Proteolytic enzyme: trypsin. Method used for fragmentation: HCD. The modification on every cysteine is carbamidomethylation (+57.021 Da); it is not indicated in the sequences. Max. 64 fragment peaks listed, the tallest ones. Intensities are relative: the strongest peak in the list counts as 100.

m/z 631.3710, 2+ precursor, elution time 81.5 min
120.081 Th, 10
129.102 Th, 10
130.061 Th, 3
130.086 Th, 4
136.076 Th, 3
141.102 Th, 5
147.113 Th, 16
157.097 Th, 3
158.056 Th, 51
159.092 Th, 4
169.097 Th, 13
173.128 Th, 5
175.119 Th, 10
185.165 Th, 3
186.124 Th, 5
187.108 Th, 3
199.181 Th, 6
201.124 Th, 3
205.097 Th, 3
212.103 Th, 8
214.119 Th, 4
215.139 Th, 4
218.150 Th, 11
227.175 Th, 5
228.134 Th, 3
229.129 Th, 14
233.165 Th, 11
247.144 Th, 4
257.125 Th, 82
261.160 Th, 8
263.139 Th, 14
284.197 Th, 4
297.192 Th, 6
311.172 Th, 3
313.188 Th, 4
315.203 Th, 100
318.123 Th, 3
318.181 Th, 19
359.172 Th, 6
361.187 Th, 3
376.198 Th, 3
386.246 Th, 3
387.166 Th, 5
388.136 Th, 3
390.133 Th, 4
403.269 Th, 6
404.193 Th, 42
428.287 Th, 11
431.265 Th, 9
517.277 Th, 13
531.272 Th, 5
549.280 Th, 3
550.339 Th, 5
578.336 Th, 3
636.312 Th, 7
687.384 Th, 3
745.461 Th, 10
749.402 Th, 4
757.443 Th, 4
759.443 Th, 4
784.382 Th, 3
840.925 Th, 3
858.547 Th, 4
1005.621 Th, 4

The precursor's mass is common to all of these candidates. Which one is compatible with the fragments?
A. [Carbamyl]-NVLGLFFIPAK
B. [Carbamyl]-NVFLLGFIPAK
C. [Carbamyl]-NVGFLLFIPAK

Best fit: B

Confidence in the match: 0.99
Identified fragments: 120.081 = imm. F, 129.102 = y1-H2O, 130.061 = a1, 130.086 = y1-NH3, 141.102 = int. PA-CO, 147.113 = y1, 158.056 = b1, 169.097 = int. PA, 199.181 = int. LL-CO, 201.124 = y2-NH3, 205.097 = int. GF, 218.150 = y2, 227.175 = int. LL, 229.129 = a2, 233.165 = int. FL-CO, 247.144 = int. VF, 257.125 = b2, 261.160 = int. FL, 284.197 = int. LLG, 297.192 = y3-H2O, 315.203 = y3, 318.181 = int. LGF, 376.198 = a3, 387.166 = b3-NH3, 404.193 = b3, 428.287 = y4, 431.265 = int. FLLG, 517.277 = b4, 687.384 = b6, 745.461 = y7, 858.547 = y8, 1005.621 = y9